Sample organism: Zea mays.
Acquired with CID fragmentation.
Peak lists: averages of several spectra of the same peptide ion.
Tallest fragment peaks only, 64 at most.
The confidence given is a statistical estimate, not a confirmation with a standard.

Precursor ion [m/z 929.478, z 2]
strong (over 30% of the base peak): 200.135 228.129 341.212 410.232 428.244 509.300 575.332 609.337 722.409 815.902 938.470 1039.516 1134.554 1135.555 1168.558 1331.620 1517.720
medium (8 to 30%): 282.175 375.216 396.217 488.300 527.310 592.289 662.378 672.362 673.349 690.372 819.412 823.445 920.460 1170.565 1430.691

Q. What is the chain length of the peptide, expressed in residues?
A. 16 residues in total.

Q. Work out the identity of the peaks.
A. 200.135: a(2), 228.129: b(2), 341.212: b(3), 375.216: y(3), 410.232: b(4)-H2O, 428.244: b(4), 488.300: y(4), 509.300: b(5)-H2O, 527.310: b(5), 575.332: y(5), 662.378: a(6), 672.362: b(6)-H2O, 673.349: b(6)-NH3, 690.372: b(6), 815.902: y(14)(2+), 819.412: b(7), 823.445: y(7), 920.460: b(8), 938.470: y(8), 1039.516: y(9), 1168.558: y(10), 1331.620: y(11), 1430.691: y(12), 1517.720: y(13)

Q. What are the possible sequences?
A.
1. NIISVYETDTFSLLDK (0.99)

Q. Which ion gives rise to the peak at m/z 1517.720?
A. mz=1517.720; ion=y(13); description=the last 13 residues (SVYETDTFSLLDK), charge 1+

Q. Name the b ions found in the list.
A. b2, b3, b4, b5, b6, b7 and b8.

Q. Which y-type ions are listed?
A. y3, y4, y5, y7, y8, y9, y10, y11, y12, y13 and y14.